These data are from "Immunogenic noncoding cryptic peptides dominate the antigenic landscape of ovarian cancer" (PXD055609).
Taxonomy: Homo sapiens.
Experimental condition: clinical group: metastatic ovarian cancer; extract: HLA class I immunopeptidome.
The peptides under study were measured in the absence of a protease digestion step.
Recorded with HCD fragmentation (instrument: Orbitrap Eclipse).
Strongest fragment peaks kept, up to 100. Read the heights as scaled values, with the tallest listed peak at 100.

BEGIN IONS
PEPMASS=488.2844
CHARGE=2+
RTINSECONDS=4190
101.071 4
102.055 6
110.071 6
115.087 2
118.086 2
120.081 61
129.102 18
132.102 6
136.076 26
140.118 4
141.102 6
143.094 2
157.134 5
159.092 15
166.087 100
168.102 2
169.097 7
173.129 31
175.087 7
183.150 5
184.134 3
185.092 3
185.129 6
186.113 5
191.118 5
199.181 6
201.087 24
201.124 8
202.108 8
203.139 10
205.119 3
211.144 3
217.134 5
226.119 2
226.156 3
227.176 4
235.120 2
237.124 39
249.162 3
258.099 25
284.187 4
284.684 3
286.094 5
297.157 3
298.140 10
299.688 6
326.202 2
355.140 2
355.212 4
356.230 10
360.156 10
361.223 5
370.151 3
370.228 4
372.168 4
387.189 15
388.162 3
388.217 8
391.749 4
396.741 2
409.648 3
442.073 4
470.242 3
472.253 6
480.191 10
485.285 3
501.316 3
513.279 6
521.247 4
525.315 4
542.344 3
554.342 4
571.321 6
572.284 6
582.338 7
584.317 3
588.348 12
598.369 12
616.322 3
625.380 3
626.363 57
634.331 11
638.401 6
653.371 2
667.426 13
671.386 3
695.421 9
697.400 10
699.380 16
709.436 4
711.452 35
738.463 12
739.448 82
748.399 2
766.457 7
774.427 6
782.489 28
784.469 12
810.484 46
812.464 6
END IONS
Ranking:
1. TPRGTLLAF - confident, 98%
Modifications: none
Elemental formula: C45H74N12O12
Precursor error: -0.7 ppm
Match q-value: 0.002
Protein: Sialidase-1 (NEU1, Q99519)
Position in protein: 85-93
Precursor neutral mass: 974.554 Da
Fragment ions:
m/z 166.087: y(1)
m/z 237.124: y(2)
m/z 355.212: b(3)
m/z 513.279: b(5)
m/z 626.363: b(6)
m/z 739.448: b(7)
m/z 370.228: b(7)++
m/z 810.484: b(8)
m/z 361.223: b(7)-H2O++
m/z 396.741: b(8)-H2O++
m/z 485.285: a(5)
m/z 598.369: a(6)
m/z 711.452: a(7)
m/z 782.489: a(8)
m/z 525.315: int. PRGTL
m/z 638.401: int. PRGTLL
m/z 120.081: F immonium